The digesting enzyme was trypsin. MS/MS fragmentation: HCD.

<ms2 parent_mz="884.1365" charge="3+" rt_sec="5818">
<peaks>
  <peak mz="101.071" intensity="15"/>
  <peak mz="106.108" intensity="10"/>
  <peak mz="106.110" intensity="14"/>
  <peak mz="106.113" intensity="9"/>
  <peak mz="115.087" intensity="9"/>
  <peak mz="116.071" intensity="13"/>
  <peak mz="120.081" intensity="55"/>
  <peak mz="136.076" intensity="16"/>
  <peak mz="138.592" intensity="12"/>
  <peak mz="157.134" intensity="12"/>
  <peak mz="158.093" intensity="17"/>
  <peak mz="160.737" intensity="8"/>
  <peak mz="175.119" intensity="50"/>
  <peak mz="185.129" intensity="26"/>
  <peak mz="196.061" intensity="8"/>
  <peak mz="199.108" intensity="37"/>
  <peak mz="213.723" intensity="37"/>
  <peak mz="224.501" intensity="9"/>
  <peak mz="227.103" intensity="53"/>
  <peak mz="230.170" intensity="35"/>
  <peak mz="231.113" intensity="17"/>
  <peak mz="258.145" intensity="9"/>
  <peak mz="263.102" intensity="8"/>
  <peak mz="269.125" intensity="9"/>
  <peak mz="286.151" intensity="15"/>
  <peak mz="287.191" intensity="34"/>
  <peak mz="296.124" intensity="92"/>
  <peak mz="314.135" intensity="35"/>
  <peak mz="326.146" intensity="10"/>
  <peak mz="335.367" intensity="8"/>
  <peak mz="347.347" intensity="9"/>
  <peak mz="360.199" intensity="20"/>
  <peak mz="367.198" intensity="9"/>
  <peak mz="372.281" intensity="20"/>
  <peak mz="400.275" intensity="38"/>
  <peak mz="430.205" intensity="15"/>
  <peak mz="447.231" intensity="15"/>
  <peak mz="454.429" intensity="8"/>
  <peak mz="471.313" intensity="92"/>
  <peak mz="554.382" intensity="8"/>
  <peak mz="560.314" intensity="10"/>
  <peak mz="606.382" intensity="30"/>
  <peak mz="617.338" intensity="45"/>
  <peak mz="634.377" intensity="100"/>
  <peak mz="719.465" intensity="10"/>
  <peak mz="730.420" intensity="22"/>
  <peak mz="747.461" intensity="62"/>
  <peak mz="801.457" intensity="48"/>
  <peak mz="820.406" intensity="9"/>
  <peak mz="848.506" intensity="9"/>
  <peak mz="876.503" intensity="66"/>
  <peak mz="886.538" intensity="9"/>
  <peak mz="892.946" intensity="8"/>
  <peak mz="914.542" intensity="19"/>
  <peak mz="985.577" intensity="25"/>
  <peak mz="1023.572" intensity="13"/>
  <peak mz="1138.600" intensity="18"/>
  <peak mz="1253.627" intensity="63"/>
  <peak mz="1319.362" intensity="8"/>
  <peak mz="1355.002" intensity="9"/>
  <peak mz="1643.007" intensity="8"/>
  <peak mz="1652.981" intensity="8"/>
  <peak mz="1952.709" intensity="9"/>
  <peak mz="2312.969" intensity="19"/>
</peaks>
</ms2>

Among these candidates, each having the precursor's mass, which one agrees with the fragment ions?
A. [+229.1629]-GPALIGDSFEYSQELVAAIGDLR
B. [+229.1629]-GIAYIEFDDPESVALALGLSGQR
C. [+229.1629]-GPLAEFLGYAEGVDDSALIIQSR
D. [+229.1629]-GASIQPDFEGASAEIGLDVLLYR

B, which is [+229.1629]-GIAYIEFDDPESVALALGLSGQR.

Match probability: 0.99
Ion assignments: {"101.07": "imm Q", "120.08": "imm F", "136.08": "imm Y", "157.13": "int IA-CO", "158.09": "y1-NH3", "175.12": "y1", "185.13": "int IA", "199.11": "int PE-CO", "227.10": "int PE", "230.17": "cleaved tag", "258.15": "int SVA", "263.10": "int FD", "286.15": "y2-NH3", "287.19": "b1", "296.12": "int PES-H2O", "314.14": "int PES", "360.20": "y3", "372.28": "a2", "400.28": "b2", "430.21": "y4-NH3", "447.23": "y4", "471.31": "b3", "560.31": "y5", "606.38": "a4", "617.34": "y6", "634.38": "b4", "719.47": "a5", "730.42": "y7", "747.46": "b5", "801.46": "y8", "848.51": "a6", "876.50": "b6", "914.54": "y9", "985.58": "y10", "1023.57": "b7", "1138.60": "b8", "1253.63": "b9"}